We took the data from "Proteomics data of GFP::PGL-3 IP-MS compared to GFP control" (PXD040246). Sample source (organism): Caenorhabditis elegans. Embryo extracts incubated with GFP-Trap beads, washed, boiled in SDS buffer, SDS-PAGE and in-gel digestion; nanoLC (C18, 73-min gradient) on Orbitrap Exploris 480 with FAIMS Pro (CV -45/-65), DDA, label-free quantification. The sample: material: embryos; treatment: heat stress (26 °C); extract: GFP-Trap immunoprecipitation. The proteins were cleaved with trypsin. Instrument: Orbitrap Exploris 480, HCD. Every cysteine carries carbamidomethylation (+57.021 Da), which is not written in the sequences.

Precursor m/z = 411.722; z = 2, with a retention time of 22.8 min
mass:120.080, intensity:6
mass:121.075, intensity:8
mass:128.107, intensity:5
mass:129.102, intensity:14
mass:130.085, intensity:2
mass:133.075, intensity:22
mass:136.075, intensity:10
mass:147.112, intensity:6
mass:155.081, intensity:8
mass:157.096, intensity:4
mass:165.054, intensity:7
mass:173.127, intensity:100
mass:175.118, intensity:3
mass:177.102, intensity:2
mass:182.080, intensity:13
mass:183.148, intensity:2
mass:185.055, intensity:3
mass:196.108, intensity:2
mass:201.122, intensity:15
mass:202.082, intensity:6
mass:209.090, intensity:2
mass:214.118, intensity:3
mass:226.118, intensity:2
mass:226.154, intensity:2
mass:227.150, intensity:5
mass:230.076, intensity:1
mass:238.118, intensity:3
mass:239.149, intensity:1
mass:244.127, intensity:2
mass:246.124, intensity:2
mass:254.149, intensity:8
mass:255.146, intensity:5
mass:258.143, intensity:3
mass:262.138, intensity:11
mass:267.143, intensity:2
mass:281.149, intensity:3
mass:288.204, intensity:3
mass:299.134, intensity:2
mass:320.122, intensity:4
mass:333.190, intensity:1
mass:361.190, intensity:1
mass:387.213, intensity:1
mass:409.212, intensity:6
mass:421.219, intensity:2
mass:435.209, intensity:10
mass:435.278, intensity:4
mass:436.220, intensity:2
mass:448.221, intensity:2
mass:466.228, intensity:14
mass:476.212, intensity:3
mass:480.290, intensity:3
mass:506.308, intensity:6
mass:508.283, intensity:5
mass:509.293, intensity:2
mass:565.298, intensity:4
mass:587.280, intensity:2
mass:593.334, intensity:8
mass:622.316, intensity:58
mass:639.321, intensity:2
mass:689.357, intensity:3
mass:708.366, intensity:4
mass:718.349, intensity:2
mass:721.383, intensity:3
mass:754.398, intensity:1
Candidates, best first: {"TVGVGFDK": 0.99}
Elemental formula: C37H59N9O12; Share of listed intensity explained: 56%; Bond coverage: 6 of 7; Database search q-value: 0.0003; Observed mass: 821.429 Da
Interpreted peaks: imm(F) 120.080, y1-H2O 129.102, y1-NH3 130.085, y1 147.112, internal VG 157.096, a2 173.127, b2 201.122, internal GVG 214.118, y2-H2O 244.127, b3 258.143, y2 262.138, internal GFD 320.122, y4-H2O 448.221, y4 466.228, y5 565.298, y6 622.316, y7 721.383